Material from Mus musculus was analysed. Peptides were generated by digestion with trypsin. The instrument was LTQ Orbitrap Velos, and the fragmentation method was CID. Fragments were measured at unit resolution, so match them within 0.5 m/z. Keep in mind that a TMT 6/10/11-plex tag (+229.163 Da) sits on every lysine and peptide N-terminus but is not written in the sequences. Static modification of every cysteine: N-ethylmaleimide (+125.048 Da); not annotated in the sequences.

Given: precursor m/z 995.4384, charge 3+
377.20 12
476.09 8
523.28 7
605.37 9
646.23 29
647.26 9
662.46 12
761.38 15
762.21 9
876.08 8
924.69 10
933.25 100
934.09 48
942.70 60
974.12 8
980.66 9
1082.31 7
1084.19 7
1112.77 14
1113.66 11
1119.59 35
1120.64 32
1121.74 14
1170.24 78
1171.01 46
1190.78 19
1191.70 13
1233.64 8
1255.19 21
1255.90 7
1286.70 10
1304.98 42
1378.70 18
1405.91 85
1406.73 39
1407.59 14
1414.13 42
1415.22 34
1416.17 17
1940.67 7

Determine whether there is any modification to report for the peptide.
No.

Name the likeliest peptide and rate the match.
FVEGVCPFCGYEEARGDQCDR (0.99)

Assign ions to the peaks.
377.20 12 b(1)
476.09 8 none
523.28 7 y(8)(2+)
605.37 9 b(3)
646.23 29 y(4)
647.26 9 y(4) M+1
662.46 12 b(4)
761.38 15 b(5)
762.21 9 none
876.08 8 y(13)(2+)
924.69 10 none
933.25 100 none
934.09 48 none
942.70 60 none
974.12 8 none
980.66 9 none
1082.31 7 none
1084.19 7 b(15)(2+)
1112.77 14 b(16)(2+) or y(16)(2+)
1113.66 11 none
1119.59 35 none
1120.64 32 none
1121.74 14 none
1170.24 78 b(17)(2+)
1171.01 46 none
1190.78 19 y(18)(2+)
1191.70 13 none
1233.64 8 b(8)
1255.19 21 y(19)(2+)
1255.90 7 none
1286.70 10 none
1304.98 42 y(20)(2+)
1378.70 18 none
1405.91 85 b(20)(2+)
1406.73 39 none
1407.59 14 none
1414.13 42 none
1415.22 34 none
1416.17 17 none
1940.67 7 none

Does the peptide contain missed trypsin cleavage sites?
Missed sites: 1, after R15.

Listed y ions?
y4, y8, y13, y18, y19 and y20.

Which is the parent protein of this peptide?
Methionine--tRNA ligase, cytoplasmic (Mars1, Q68FL6), residues 402 to 422.